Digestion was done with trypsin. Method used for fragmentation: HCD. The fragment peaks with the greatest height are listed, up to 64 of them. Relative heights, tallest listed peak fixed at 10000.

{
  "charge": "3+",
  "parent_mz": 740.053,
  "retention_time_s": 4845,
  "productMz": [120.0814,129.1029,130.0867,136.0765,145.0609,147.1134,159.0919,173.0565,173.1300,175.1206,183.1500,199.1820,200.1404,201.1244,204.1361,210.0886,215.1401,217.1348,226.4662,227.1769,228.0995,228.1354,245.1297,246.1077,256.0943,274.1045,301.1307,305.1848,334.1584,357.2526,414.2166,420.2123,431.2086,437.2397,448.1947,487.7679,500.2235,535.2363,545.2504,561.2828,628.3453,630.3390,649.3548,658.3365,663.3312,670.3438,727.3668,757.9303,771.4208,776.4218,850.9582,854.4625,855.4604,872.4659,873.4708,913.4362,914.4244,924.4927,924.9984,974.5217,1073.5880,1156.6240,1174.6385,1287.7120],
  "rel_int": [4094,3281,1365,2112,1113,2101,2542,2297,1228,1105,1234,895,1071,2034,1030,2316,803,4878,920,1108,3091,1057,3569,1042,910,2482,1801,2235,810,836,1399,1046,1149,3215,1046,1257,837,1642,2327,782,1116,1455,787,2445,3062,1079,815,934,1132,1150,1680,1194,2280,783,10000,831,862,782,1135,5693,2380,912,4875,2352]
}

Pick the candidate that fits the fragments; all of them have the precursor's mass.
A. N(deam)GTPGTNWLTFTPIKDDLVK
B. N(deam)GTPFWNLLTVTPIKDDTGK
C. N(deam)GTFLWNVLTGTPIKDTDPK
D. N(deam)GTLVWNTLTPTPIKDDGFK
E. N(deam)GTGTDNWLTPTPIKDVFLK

Answer: B

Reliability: almost certain, 98%
Ion assignments:
| m/z | ion |
|---|---|
| 147.1134 | y1 |
| 204.1361 | y2 |
| 305.1848 | y3 |
| 420.2123 | y4 |
| 535.2363 | y5 |
| 663.3312 | y6 |
| 776.4218 | y7 |
| 873.4708 | y8 |
| 437.2397 | y8^2 |
| 974.5217 | y9 |
| 487.7679 | y9^2 |
| 1073.5880 | y10 |
| 1174.6385 | y11 |
| 1287.7120 | y12 |
| 757.9303 | y14^2 |
| 850.9582 | y15^2 |
| 924.4927 | y16^2 |
| 173.0565 | b2 |
| 274.1045 | b3 |
| 129.1029 | y1-H2O |
| 130.0867 | y1-NH3 |
| 855.4604 | y8-H2O |
| 1156.6240 | y11-H2O |
| 256.0943 | b3-H2O |
| 500.2235 | b5-H2O |
| 913.4362 | b8-H2O |
| 145.0609 | a2 |
| 246.1077 | a3 |
| 173.1300 | int. TV-CO |
| 199.1820 | int. LL-CO |
| 200.1404 | int. NL-CO |
| 201.1244 | int. TV |
| 215.1401 | int. LT |
| 217.1348 | int. PF-CO |
| 227.1769 | int. LL |
| 228.1354 | int. NL |
| 245.1297 | int. PF |
| 301.1307 | int. WN |
| 334.1584 | int. FW |
| 414.2166 | int. WNL |
| 431.2086 | int. PFW |
| 545.2504 | int. PFWN |
| 561.2828 | int. FWNL |
| 658.3365 | int. PFWNL |
| 670.3438 | int. PIKDDT |
| 771.4208 | int. PFWNLL |
| 120.0814 | imm. F |
| 159.0919 | imm. W |
| 924.9984 | y16^2 M+1 |